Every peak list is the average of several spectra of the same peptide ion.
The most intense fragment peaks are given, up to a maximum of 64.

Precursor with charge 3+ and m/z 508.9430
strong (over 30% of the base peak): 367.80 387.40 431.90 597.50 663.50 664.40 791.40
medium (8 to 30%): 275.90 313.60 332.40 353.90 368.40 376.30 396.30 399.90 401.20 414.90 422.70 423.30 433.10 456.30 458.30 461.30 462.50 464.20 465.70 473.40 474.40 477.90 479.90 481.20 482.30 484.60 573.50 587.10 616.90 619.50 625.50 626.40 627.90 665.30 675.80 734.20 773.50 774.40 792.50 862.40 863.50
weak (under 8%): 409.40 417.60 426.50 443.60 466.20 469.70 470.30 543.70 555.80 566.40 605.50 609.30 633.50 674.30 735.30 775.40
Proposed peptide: RPM[Oxidation]WFQLYVLR
How sure: 99%
Modifications: oxidation on M3
Cleavages seen: 7 of 10
Protein match: L-lactate dehydrogenase (lldD, P33232)
Residues: 122-132
Organism: Escherichia coli
Order not shown by the fragments: R1-M3, L7-Y8
Fragment annotation:
y3 387.40
y5 663.50
y5²⁺ 332.40
y6 791.40
y6²⁺ 396.30
y7²⁺ 469.70
b3 401.20
b4 587.10
b5 734.20
b5²⁺ 367.80
b6 862.40
b6²⁺ 431.90
b9²⁺ 619.50
b10²⁺ 675.80
y5 isotope 664.40
b5 isotope 735.30
y6 isotope 792.50
b6 isotope 863.50

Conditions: Sample from Escherichia coli. MS/MS fragmentation: CID. Fragment tolerance: 0.5 m/z.